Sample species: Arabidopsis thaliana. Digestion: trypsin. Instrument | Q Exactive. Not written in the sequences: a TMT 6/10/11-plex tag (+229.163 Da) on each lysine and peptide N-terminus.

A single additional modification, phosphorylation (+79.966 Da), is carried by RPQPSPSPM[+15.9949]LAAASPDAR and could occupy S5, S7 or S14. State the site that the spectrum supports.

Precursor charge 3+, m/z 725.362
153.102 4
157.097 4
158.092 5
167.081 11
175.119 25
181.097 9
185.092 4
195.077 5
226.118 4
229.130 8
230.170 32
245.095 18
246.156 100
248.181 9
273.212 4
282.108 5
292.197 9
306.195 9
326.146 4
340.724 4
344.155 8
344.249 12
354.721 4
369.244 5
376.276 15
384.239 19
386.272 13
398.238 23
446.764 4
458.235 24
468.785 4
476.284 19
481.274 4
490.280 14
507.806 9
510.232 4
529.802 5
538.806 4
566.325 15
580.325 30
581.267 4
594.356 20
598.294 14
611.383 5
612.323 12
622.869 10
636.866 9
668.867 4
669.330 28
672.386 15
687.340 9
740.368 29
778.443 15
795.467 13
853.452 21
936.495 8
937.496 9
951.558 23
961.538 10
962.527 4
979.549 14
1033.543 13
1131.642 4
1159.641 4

S14 bears the modification, and the peptide is RPQPSPSPM[+15.9949]LAAAS[+79.9663]PDAR. S14 fits b7++ at 490.280, b9++ at 612.323 and b7+ at 979.549; the alternative, S7, fails to. It is S14, and not S5, that fits b5++ at 398.238, b7++ at 490.280 and b7+ at 979.549.

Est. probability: 0.99
Annotated peaks: {"internal-PS-CO": 157.097, "y1-NH3+": 158.092, "internal-PS-H2O": 167.081, "y1+": 175.119, "y3++": 181.097, "internal-PS": 185.092, "internal-PQ": 226.118, "y2-NH3+": 229.130, "intact tag": 230.170, "internal-PM[+15.9949]": 245.095, "y2+": 246.156, "b3++": 306.195, "y3-NH3+": 344.155, "b4++": 354.721, "b1+": 386.272, "b5++": 398.238, "b6++": 446.764, "y4+": 458.235, "b7-H2O++": 481.274, "b7++": 490.280, "b8-H2O++": 529.802, "b8++": 538.806, "b3-NH3+": 594.356, "y6-H3PO4+": 598.294, "b3+": 611.383, "b9++": 612.323, "b10++": 668.867, "y7-H3PO4+": 669.330, "y8-H3PO4+": 740.368, "b5-NH3+": 778.443, "b5+": 795.467, "y9-H3PO4+": 853.452, "a7+": 951.558, "b7-H2O+": 961.538, "b7-NH3+": 962.527, "b7+": 979.549, "b9-CH4SO+": 1159.641}